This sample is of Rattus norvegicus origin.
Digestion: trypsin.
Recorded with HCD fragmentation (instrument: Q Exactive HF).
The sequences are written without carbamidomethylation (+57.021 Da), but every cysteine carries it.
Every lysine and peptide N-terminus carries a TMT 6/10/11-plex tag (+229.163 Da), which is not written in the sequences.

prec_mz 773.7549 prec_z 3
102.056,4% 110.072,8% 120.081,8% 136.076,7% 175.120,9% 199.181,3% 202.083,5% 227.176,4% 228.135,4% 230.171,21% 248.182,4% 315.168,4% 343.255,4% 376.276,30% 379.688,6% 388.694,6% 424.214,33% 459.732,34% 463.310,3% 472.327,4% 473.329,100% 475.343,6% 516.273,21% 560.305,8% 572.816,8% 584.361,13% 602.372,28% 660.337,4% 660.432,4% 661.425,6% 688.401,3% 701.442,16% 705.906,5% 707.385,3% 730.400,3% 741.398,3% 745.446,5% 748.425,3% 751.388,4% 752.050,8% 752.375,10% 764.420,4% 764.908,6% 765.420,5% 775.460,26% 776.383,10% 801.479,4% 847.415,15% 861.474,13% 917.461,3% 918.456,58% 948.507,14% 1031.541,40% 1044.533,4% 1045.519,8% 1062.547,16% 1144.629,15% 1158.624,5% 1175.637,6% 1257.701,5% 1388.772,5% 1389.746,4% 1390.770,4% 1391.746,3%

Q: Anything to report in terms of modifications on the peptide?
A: No.

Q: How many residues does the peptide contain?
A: A total of 17 residues.

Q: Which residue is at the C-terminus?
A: K = lysine.

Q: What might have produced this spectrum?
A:
- CAVSEAAIILNSCVEPK (prob. 0.99)

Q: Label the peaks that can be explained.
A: 473.329 y2, 918.456 b7, 1031.541 b8, 376.276 y1, 602.372 y3, 230.171 cleaved tag, 1062.547 y7, 701.442 y4, 1144.629 b9, 847.415 b6, 948.507 y6, 861.474 y5, 584.361 y3-H2O, 776.383 b5, 560.305 b3, 1045.519 y7-NH3, 1175.637 y8, 1257.701 b10, 202.083 int(NS), 228.135 int(LN), 1044.533 y7-H2O, 315.168 int(LNS), 102.056 imm E, 227.176 int(II), 199.181 int(II-CO)

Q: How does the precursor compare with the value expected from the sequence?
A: m/z (calc) = 773.7533; error = +2.1 ppm.

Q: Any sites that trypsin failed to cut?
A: The peptide contains none.

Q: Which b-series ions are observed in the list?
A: b3, b5, b6, b7, b8, b9 and b10.

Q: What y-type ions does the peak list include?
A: y1, y2, y3, y4, y5, y6, y7 and y8.